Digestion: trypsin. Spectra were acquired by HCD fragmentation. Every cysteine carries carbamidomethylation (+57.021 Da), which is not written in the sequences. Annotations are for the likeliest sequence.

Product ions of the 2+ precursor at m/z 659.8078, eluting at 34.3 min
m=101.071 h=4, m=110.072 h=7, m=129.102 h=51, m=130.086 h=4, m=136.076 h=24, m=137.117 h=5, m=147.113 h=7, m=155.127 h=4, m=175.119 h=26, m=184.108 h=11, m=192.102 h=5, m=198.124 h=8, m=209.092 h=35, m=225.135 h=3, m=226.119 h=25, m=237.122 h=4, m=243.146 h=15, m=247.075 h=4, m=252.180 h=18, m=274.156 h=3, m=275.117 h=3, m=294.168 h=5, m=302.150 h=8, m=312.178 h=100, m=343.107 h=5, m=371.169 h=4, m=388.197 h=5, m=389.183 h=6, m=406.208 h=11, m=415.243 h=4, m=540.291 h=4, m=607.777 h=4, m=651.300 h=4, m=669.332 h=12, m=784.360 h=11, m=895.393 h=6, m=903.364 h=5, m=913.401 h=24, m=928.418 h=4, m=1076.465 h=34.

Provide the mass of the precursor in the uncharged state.
With 1.00728 as the proton mass, (m/z − 1.00728) × 2 = 1317.601 Da.

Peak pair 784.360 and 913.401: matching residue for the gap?
The interval measures 129.041 and matches glutamate (E), residue mass 129.043.

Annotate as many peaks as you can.
312.178 y2
1076.465 y8
175.119 y1
226.119 b2-17
913.401 y7
136.076 immonium Y
243.146 b2
669.332 y5
406.208 b3
784.360 y6
110.072 immonium H
389.183 b3-17
895.393 y7-18
388.197 b3-18
294.168 y2-18
540.291 y4
225.135 b2-18

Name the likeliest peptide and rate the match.
1. NKYEDEIN[Deamidated]HR (confidence 0.99)

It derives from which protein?
Keratin, type II cytoskeletal 7 (KRT7, P08729), residues 178 to 187.

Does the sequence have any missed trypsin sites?
1 missed: after K2.

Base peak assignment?
The peak at m/z 312.178 is the ion y2, which here means the last 2 residues (HR), charge 1+.

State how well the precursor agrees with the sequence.
Calc. m/z 659.8047, error +4.6 ppm.